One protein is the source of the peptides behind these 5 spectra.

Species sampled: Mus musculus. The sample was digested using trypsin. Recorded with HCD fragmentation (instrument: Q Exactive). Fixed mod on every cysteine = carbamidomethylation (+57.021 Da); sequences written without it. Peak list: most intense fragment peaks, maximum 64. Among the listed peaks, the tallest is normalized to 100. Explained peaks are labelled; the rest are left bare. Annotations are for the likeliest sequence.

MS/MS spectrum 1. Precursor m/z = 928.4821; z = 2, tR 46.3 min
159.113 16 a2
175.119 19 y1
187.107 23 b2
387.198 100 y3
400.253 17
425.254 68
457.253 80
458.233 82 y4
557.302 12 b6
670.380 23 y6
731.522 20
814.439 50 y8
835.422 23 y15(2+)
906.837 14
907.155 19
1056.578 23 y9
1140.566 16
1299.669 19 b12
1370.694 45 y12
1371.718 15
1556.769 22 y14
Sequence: SVLGEADQK(gg)GSLVAPDR, probability 0.99

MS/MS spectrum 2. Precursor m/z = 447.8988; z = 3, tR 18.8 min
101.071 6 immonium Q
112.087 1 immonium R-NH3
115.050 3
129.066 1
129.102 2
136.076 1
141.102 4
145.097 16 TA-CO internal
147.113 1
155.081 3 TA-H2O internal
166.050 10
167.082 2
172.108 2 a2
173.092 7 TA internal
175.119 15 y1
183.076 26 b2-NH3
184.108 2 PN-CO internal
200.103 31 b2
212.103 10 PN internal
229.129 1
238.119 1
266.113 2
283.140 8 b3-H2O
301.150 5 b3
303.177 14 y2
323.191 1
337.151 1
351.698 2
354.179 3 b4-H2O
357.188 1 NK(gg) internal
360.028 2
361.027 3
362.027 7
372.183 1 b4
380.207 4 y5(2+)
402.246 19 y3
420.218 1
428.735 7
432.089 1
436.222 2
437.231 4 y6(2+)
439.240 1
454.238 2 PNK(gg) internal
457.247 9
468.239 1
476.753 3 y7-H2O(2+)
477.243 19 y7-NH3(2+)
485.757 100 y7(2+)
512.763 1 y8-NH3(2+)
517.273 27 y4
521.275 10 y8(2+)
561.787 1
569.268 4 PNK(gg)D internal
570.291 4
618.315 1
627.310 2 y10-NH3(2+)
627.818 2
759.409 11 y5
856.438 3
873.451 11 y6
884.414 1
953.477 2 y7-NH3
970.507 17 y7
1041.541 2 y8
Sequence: AQTAPNK(gg)DVQR, probability 0.99

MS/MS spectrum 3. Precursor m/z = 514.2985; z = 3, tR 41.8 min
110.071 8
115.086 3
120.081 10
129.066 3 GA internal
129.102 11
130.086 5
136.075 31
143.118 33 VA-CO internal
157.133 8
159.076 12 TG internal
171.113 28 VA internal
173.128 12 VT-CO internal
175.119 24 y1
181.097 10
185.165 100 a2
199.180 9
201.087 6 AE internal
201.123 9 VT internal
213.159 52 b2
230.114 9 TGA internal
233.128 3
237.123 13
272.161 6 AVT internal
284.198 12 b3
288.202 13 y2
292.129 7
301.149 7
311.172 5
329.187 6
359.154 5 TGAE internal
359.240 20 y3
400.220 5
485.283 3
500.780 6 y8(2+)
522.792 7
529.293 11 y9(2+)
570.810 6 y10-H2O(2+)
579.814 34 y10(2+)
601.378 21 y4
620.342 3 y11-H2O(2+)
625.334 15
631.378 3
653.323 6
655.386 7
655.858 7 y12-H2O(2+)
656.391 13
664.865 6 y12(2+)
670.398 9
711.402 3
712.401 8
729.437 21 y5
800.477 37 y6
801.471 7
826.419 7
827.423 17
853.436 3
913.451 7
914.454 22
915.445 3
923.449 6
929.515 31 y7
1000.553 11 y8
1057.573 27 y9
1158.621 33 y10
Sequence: IVAVTGAEAQK(gg)ALR, probability 0.99

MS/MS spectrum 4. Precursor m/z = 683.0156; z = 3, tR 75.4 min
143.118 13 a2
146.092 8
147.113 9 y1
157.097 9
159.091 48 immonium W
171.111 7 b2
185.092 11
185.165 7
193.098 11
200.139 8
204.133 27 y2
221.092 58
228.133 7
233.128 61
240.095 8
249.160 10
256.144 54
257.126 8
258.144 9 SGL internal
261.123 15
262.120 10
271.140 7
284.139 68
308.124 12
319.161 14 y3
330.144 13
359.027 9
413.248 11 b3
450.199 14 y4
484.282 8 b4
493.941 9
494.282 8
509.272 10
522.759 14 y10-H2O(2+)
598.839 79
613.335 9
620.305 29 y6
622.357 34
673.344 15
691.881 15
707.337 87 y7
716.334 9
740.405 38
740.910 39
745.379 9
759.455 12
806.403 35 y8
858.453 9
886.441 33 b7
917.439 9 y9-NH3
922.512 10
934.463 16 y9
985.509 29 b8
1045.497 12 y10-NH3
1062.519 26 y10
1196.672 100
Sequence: GLK(gg)ASEWVQQVSGLMDGK, probability 0.99

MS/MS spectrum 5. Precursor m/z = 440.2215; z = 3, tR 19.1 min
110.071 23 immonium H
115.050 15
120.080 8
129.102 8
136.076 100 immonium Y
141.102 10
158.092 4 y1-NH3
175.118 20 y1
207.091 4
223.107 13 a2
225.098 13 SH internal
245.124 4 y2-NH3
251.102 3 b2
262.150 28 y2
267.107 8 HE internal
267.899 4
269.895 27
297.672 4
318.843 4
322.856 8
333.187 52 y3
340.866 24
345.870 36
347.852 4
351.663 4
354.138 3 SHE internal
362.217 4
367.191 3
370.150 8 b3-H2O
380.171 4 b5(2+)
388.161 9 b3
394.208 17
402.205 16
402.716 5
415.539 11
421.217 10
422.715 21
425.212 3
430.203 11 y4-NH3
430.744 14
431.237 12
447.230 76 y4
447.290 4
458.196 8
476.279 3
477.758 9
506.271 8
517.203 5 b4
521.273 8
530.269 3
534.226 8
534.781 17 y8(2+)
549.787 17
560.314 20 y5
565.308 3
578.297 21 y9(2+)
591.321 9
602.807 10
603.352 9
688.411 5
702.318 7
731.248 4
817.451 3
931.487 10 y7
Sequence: YSHEK(gg)LNASR, probability 0.99

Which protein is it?
Alanine--tRNA ligase, cytoplasmic (Aars1, Q8BGQ7).

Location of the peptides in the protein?
YSHEKLNASR (334-343), SVLGEADQKGSLVAPDR (617-633), IVAVTGAEAQKALR (752-765), AQTAPNKDVQR (783-793), GLKASEWVQQVSGLMDGK (913-930).

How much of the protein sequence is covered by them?
7% of the sequence (70 out of 968 residues).